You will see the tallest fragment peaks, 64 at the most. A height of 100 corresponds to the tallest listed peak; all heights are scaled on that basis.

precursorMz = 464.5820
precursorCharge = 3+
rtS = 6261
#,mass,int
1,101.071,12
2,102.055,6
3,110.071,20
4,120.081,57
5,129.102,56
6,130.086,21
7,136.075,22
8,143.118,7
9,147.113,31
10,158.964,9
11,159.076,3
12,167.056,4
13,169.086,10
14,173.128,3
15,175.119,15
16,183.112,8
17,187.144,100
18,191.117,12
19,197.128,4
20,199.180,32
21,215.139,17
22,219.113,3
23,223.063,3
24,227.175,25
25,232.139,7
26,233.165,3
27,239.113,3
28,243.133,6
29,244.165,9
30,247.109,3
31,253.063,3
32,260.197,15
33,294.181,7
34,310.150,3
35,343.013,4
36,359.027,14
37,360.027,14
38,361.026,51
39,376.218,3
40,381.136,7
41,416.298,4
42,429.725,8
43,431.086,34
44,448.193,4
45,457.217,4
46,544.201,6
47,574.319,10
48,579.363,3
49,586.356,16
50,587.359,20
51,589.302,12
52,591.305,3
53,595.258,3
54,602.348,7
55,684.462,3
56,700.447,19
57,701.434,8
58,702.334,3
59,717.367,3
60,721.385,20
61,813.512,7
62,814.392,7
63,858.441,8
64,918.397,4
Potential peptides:
- TLFATHFGQELK: 99%
Calculated mass: 1390.7245 Da
Intensity explained: 48%
Bond coverage: 6 of 11
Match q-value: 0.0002
Species: Saccharomyces cerevisiae
Explained peaks: 187.144 = a2, 120.081 = imm. F, 129.102 = y1-H2O, 147.113 = y1, 130.086 = y1-NH3, 110.071 = imm. H, 721.385 = y6, 215.139 = b2, 260.197 = y2, 101.071 = imm. Q, 589.302 = y10++, 574.319 = y5, 429.725 = y7++, 858.441 = y7, 102.055 = imm. E, 197.128 = b2-H2O, 457.217 = internal-FATH, 310.150 = internal-ATH

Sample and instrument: Sample source (organism): Saccharomyces cerevisiae. Yeast grown in YPD to mid-log phase and lysed by cryogrinding with NEM. Lysate was native or urea-denatured, then pulled down with OtUBD or control resin and eluted with glycine pH 2.5. Proteins were MMTS-alkylated, trypsin-digested and analysed by LC-MS/MS on a Q Exactive. Sample details: material: whole cell lysate, affinity pulldown eluate; medium: YPD; time: mid-exponential phase. Proteins were subjected to digestion with trypsin. Measured on Q Exactive.